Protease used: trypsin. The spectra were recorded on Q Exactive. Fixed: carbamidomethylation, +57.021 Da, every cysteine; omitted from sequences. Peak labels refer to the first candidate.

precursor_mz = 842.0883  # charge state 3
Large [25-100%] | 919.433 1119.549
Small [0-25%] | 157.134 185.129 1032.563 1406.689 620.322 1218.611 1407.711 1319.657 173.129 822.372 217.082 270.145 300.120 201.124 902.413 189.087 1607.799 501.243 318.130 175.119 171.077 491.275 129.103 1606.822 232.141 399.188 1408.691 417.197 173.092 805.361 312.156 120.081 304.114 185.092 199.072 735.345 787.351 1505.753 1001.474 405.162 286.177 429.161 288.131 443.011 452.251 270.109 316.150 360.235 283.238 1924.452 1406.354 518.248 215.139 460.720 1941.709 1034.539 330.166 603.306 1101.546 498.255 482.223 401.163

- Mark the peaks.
  m/z 175.12: y1
m/z 232.14: y2
m/z 360.24: y3
m/z 491.28: y4
m/z 620.32: y5
m/z 735.35: y6
m/z 822.37: y7
m/z 919.43: y8
m/z 1119.55: y10
m/z 1218.61: y11
m/z 1319.66: y12
m/z 1406.69: y13
m/z 1505.75: y14
m/z 1606.82: y15
m/z 185.13: b2
m/z 286.18: b3
m/z 603.31: b6
m/z 805.36: b8
m/z 902.41: y8-17
m/z 1101.55: y10-18
m/z 787.35: b8-18
m/z 1001.47: b10-18
m/z 157.13: a2
m/z 171.08: internal TS-18
m/z 173.09: internal AT
m/z 173.13: internal TV-28
m/z 185.09: internal PS
m/z 189.09: internal TS
m/z 199.07: internal TD-18
m/z 201.12: internal TV
m/z 215.14: internal IT
m/z 217.08: internal TD
m/z 300.12: internal PSD
m/z 304.11: internal TSD
m/z 312.16: internal DIT-18
m/z 316.15: internal SDI
m/z 318.13: internal TDT
m/z 330.17: internal DIT
m/z 405.16: internal DTTS
m/z 417.20: internal TSDI
m/z 429.16: internal PSDE

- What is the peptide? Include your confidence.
  LATDTTSDITVSTVSLPSDEMKGR (99%)

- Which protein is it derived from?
  Ribonuclease Y (rny, A0A0B7GVG2, Treponema phagedenis), residues 192 to 215.